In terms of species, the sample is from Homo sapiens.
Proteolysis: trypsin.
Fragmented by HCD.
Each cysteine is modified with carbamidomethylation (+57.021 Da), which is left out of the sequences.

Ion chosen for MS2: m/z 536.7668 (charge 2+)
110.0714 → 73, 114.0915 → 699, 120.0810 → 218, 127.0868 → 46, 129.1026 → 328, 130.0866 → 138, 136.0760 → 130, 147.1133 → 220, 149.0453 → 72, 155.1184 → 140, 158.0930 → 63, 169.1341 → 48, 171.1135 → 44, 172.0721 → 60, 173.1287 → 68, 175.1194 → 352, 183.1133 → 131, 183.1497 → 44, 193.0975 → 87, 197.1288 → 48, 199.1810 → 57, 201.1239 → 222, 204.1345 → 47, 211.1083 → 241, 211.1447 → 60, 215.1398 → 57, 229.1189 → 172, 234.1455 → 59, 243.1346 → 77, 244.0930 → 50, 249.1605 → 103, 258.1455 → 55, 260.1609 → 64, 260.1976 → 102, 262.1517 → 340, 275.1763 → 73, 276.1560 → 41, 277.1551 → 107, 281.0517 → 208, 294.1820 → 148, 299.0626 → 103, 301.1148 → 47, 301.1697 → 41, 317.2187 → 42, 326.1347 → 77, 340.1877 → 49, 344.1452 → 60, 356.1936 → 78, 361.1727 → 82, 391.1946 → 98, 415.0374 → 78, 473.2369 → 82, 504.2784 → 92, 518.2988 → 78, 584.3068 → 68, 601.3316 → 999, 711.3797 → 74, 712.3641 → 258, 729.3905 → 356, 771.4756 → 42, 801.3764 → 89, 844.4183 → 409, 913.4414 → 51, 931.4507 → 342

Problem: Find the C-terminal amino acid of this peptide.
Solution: Arginine, R.

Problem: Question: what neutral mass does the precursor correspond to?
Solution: 1071.519 Da, found by subtracting 1.00728 from the m/z and multiplying the difference by 2.

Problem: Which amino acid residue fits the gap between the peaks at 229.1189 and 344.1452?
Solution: The difference is 115.0263, which corresponds to aspartate (D), residue mass 115.0269.

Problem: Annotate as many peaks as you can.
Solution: 175.1194 [y1] | 262.1517 [y2] | 391.1946 [y3] | 504.2784 [y4] | 601.3316 [y5] | 301.1697 [y5++] | 729.3905 [y6] | 844.4183 [y7] | 931.4507 [y8] | 229.1189 [b2] | 344.1452 [b3] | 158.0930 [y1-NH3] | 584.3068 [y5-NH3] | 711.3797 [y6-H2O] | 712.3641 [y6-NH3] | 356.1936 [y6-H2O++] | 913.4414 [y8-H2O] | 211.1083 [b2-H2O] | 326.1347 [b3-H2O] | 114.0915 [a1] | 201.1239 [a2] | 183.1497 [int(PL-CO)] | 211.1447 [int(PL)] | 215.1398 [int(LE-CO)] | 243.1346 [int(LE)] | 244.0930 [int(DQ)] | 340.1877 [int(PLE)]

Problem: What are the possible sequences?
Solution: (+42.01)-VSDQPLESR [99%]

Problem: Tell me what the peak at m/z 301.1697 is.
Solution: m/z 301.1697 is labelled y5++, which refers to the last 5 residues (PLESR), charge 2+.

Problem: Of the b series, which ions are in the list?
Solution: b2 and b3.

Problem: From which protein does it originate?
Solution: Peroxisomal bifunctional enzyme (EHHADH, Q08426), residues 188 to 196.